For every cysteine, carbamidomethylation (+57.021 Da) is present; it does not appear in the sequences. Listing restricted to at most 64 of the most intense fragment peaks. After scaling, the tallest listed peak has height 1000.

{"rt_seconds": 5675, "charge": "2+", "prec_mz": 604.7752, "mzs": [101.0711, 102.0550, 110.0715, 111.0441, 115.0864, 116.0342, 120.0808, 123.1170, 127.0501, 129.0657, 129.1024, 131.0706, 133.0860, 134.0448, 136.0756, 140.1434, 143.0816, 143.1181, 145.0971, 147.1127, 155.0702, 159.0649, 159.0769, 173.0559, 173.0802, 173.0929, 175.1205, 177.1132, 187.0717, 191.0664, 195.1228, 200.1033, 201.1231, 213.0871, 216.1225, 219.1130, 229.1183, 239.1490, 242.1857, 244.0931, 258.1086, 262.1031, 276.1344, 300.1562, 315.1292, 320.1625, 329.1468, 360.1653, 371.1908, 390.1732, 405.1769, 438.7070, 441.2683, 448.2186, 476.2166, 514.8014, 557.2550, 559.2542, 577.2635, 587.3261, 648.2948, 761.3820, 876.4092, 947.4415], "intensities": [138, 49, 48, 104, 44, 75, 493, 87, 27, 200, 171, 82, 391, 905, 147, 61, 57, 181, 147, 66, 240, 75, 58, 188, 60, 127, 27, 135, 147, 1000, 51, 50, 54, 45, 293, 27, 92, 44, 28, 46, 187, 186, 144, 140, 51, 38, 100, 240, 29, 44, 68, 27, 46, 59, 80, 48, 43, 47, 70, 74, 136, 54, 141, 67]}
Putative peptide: TAFQEALDAAGD (prob. 0.99)
Mods: none
Formula: C51H77N13O21
Theoretical neutral mass: 1207.5357 Da
Measured neutral mass: 1207.536 Da
Residues whose order the peaks leave open: T1-A2
Peak identities: [(191.0664, "y2"), (134.0448, "y1"), (120.0808, "imm. F"), (129.0657, "int. AG"), (173.0559, "y2-H2O"), (258.1086, "int. QE"), (262.1031, "y3"), (145.0971, "a2"), (187.0717, "int. DA"), (276.1344, "int. FQ"), (876.4092, "b8"), (300.1562, "int. ALD"), (101.0711, "imm. Q"), (648.2948, "b6"), (173.0929, "b2"), (329.1468, "int. QEA"), (229.1183, "int. LD"), (476.2166, "int. AFQE"), (116.0342, "y1-H2O"), (577.2635, "b5"), (405.1769, "int. FQE"), (947.4415, "b9"), (448.2186, "b4"), (159.0769, "int. DA-CO"), (143.0816, "int. AA"), (761.3820, "b7"), (201.1231, "int. LD-CO"), (315.1292, "y4-H2O"), (200.1033, "int. AAG"), (102.0550, "imm. E"), (559.2542, "b5-H2O"), (244.0931, "y3-H2O"), (115.0864, "int. AA-CO"), (320.1625, "b3"), (371.1908, "int. ALDA"), (219.1130, "int. AF")]

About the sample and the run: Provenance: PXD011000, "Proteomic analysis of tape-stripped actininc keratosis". The sample material stems from Homo sapiens. Sample conditions: material: skin stratum corneum (tape strip); clinical group: actinic keratosis lesion. For digestion, trypsin was used. Note that the data were acquired on Q Exactive with HCD fragmentation.